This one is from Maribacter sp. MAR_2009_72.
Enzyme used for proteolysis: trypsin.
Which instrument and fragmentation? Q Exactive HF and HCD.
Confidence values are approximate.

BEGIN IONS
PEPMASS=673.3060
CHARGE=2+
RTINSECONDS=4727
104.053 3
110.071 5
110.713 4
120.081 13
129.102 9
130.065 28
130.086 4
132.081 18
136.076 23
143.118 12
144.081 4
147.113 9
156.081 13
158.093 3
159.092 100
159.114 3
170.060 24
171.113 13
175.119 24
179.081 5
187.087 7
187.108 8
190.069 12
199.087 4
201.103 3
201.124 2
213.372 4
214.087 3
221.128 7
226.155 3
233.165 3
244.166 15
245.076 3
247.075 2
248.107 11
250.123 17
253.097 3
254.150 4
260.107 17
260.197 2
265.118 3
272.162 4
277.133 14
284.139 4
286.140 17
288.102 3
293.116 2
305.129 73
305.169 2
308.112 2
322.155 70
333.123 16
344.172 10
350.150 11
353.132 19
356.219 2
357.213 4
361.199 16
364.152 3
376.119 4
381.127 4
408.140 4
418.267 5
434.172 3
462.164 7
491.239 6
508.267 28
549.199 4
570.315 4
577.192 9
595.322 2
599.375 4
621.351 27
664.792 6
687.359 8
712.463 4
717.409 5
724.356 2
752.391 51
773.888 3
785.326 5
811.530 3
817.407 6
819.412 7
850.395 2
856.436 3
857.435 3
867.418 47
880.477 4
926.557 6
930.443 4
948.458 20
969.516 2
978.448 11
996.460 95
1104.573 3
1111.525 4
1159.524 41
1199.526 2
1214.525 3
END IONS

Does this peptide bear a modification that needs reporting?
No, there is none to report.

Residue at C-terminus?
Arginine (R)

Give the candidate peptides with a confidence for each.
WYEDMLFWR
Chance of being right: 0.99
Not ruled out: none in contention

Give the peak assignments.
159.092  imm W
996.460  y7
322.155  a2
752.391  y5
867.418  y6
1159.524  y8
508.267  y3
621.351  y4
175.119  y1
136.076  imm Y
361.199  y2
120.081  imm F
350.150  b2
978.448  y7-H2O
344.172  y2-NH3
491.239  y3-NH3
664.792  p-NH3 2+
408.140  internal-YED
376.119  internal-EDM
158.093  y1-NH3
104.053  imm M
245.076  internal-ED
850.395  y6-NH3
247.075  internal-DM
Probable second peptide in the scan: LGDVSVDDLSHYAIDGTIK, 3+, precursor 673.34. Ions: y1 147.113, b2 171.113, y2 260.197, b3 286.140, y4 418.267, y7 717.409, y8 880.477, y10 1104.573